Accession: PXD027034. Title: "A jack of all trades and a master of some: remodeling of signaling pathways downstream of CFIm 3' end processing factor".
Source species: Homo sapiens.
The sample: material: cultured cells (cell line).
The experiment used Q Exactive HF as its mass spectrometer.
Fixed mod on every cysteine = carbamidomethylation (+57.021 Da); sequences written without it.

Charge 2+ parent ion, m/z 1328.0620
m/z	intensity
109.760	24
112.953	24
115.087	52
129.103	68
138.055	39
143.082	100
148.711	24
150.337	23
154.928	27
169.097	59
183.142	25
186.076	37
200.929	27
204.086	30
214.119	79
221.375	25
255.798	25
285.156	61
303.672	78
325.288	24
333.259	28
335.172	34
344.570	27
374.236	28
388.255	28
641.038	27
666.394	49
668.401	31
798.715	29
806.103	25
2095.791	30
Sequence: no confident match
Measured neutral mass: 2654.109 Da